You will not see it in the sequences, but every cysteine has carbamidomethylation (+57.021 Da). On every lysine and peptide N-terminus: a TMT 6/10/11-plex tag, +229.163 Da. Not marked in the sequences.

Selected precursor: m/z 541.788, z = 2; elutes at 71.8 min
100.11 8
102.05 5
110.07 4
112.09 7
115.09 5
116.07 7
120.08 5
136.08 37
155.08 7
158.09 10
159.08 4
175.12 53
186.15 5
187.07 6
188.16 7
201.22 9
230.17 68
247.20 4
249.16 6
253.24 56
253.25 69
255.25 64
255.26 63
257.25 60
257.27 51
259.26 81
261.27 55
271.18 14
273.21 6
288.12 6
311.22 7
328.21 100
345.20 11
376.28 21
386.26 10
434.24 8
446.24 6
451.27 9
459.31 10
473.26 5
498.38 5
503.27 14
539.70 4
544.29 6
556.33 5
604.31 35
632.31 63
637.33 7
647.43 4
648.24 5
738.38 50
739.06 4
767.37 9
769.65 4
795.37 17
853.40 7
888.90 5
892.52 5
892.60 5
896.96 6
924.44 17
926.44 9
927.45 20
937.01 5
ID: DTGEYLR
Estimated probability: 50%
Competing matches: DTGEYIR (50%)
Measured neutral mass: 1081.561 Da
Interpreted peaks (top candidate): 102.05: immonium E | 112.09: immonium R-NH3 | 136.08: immonium Y | 158.09: y1-NH3 | 175.12: y1 | 230.17: whole tag | 271.18: y2-NH3 | 288.12: int TGE | 345.20: b1 | 434.24: y3-NH3 | 446.24: b2 | 451.27: y3 | 503.27: b3 | 604.31: a4 | 632.31: b4 | 637.33: y5 | 738.38: y6 | 767.37: a5 | 795.37: b5

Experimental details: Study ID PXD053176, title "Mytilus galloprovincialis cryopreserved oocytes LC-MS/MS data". Source organism: Mytilus galloprovincialis. Sample conditions: material: oocytes; multiplexed conditions: seawater control, DMSO 1.5 M, ethylene glycol 1.5 M, each cryoprotectant with flash freezing or monitored slow freezing; fraction: 2. Proteins were cut into peptides with trypsin. MS/MS acquired on LTQ Orbitrap Elite.